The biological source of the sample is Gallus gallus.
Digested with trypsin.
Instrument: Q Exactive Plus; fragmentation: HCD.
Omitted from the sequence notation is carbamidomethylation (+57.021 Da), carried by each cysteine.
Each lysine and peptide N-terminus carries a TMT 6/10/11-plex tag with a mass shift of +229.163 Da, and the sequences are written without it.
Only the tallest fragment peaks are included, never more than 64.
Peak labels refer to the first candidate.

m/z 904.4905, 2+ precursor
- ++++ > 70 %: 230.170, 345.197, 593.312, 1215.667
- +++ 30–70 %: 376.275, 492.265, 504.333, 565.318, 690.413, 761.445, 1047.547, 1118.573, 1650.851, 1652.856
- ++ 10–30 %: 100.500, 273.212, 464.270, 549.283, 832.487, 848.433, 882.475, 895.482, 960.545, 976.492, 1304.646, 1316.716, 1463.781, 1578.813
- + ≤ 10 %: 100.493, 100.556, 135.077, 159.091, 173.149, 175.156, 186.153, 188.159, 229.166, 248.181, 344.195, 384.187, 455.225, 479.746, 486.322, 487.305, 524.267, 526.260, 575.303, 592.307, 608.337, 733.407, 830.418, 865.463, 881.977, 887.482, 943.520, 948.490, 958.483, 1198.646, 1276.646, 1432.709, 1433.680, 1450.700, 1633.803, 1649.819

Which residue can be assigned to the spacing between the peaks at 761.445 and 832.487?
The step is 71.042; alanine (A) has residue mass 71.037 and matches it.

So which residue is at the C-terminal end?
Lysine, i.e. K.

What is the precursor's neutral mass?
Take the m/z, subtract 1.00728, multiply what remains by 2, and you get 1806.966 Da.

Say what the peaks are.
376.275,y1
504.333,y2
690.413,y3
761.445,y4
832.487,y5
960.545,y6
1215.667,y9
608.337,y9^2
1316.716,y10
1463.781,y11
345.197,b1
492.265,b2
593.312,b3
848.433,b6
976.492,b7
1118.573,b9
1304.646,b10
1432.709,b11
486.322,y2-18
487.305,y2-17
943.520,y6-17
1198.646,y9-17
575.303,b3-18
830.418,b6-18
958.483,b7-18
464.270,a2
565.318,a3
1276.646,a10
895.482,precursor-18^2
384.187,int. PASQ
455.225,int. PASQA
526.260,int. PASQAA
159.091,W immonium
230.170,whole tag

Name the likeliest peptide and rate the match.
DFTPASQAAWQK [99%]

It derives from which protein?
Hemoglobin subunit epsilon 1 (HBE1, A0A8V0XG92), residues 177 to 188; it is shared, with other genes numbering 1.

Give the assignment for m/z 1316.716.
The peak at m/z 1316.716 is y10: the last 10 residues (TPASQAAWQK), charge 1+.

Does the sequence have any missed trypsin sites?
Count: 0.

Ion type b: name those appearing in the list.
b1, b2, b3, b6, b7, b9, b10 and b11.